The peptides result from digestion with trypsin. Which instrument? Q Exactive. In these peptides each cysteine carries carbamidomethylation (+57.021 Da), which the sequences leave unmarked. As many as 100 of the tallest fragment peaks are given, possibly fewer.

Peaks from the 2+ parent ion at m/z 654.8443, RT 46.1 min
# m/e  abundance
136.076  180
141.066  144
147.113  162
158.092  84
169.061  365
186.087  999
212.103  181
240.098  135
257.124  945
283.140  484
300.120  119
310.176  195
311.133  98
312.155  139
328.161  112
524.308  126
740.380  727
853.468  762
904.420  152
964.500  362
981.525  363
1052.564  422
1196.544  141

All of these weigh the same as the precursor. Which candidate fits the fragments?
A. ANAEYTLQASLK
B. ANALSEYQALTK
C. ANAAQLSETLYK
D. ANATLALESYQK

C, that is, ANAAQLSETLYK. Counting the matched b and y ions gives 4 for A, 4 for B, 10 for C and 4 for D.

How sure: 0.99
Labelled peaks: Imm-Y 136.08, y1+ 147.11, a2+ 158.09, b2-NH3+ 169.06, b2+ 186.09, b3-NH3+ 240.10, b3+ 257.12, y2+ 310.18, b4-NH3+ 311.13, b4+ 328.16, y4+ 524.31, y6+ 740.38, y7+ 853.47, y8-NH3+ 964.50, y8+ 981.53, y9+ 1052.56